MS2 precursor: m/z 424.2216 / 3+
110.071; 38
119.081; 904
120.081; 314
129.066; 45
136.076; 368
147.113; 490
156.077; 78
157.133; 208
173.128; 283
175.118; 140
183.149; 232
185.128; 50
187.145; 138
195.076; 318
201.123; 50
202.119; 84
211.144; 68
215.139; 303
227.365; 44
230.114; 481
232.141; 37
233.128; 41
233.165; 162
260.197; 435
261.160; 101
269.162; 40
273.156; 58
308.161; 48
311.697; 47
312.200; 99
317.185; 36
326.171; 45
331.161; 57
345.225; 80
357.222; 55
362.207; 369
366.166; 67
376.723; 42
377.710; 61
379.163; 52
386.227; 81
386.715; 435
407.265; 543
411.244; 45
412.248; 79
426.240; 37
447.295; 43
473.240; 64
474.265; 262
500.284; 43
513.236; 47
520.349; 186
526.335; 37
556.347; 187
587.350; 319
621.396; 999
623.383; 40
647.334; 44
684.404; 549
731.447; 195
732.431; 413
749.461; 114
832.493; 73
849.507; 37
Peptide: LFTNDC(cam)IFLK (confident)
PTMs: carbamidomethylation on C6
Precursor mass error: +0.2 ppm
Intensity explained: 23%
Species: Homo sapiens
Observed mass: 1269.643 Da
Fragment assignments:
147.113,y1
260.197,y2
407.265,y3
520.349,y4
261.160,b2
362.207,b3
233.165,a2
120.081,F immonium

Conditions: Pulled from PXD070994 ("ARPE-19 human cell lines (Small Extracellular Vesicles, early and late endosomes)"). In terms of species, the sample is from Homo sapiens. Sample details: strain: ARPE-19; material: late endosomes; genotype: wild type. Digestion was done with trypsin. Instrument of acquisition: Q Exactive HF.